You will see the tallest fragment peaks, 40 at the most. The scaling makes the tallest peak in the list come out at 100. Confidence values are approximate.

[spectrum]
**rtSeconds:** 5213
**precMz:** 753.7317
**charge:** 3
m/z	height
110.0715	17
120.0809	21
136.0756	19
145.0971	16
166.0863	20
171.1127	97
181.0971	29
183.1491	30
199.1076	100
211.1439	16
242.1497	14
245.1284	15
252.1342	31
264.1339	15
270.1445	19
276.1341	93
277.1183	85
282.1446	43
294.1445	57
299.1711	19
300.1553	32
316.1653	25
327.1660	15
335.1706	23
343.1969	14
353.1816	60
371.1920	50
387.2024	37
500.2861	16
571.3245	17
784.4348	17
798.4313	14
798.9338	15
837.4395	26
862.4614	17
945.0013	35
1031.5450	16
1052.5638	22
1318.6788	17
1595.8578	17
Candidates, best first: {"TPTAPFAAIAHESKPIYGIQF": "90%"}
Modifications: none
Chemical formula: C107H159N25O29
Calculated mass: 2258.1736 Da
Protein match: GMP synthase [glutamine-hydrolyzing] (A0A0F7SW37)
Taxon: Phaffia rhodozyma
Observed mass: 2258.173 Da
Termini: one end was not made by the enzyme
Order not fixed by the main ion series: T1-P2, P5-A10, H11-I19
Assigned peaks:
b2 199.1076
a2 171.1127
y2-H2O 276.1341
y2-NH3 277.1183
b4-H2O 353.1816
y2 294.1445
b4 371.1920
b3-H2O 282.1446
int. APFA 387.2024
y17^2+ 945.0013
b3 300.1553
int. PTA-H2O 252.1342
int. PI-CO 183.1491
b2-H2O 181.0971
int. APF 316.1653
imm. F 120.0809
y1 166.0863
imm. Y 136.0756
int. GIQ 299.1711
int. PTA 270.1445
imm. H 110.0715
int. PFAAIA 571.3245
y11 1318.6788
int. PI 211.1439
int. PFAAI 500.2861
int. PF 245.1284
a4 343.1969
int. IQ 242.1497

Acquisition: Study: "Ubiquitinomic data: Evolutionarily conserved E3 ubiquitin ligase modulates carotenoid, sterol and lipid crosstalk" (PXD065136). The biological source of the sample is Phaffia rhodozyma. Sample details: strain: CBS 6938; genotype: wild type; material: cells; time: 12 h culture; extract: K-ε-GG ubiquitin remnant peptide enrichment. The digest was prepared with trypsin. The instrument was Q Exactive HF-X, and the fragmentation method was HCD.